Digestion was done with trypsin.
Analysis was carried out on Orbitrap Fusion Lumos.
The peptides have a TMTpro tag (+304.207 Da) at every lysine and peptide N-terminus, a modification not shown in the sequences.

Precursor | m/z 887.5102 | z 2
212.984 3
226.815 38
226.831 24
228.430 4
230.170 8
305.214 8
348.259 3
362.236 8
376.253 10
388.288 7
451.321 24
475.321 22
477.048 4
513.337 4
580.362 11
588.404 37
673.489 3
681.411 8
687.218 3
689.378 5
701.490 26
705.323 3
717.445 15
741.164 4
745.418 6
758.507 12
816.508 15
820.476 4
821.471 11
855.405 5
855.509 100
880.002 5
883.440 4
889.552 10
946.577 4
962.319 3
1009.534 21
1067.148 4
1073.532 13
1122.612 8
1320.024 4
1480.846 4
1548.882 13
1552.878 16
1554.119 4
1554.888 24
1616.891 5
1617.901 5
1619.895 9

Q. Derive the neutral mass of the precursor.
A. Using (m/z − 1.00728) × 2, the mass is 1773.006 Da.

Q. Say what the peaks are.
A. 305.214 [intact tag] | 362.236 [b1] | 451.321 [y1] | 475.321 [b2] | 580.362 [y2] | 588.404 [b3] | 673.489 [a4] | 681.411 [y3] | 701.490 [b4] | 758.507 [b5] | 821.471 [y5-CH4SO] | 855.509 [p-CH4SO²⁺] | 889.552 [b6] | 946.577 [b7] | 1009.534 [y7-CH4SO] | 1073.532 [y7] | 1122.612 [y8-CH4SO]

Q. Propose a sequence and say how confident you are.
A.
1. GLLIGMGM(+15.99)TEK (confidence 99%)

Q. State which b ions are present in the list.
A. b1, b2, b3, b4, b5, b6 and b7.

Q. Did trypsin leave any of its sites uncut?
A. Missed cleavages: none.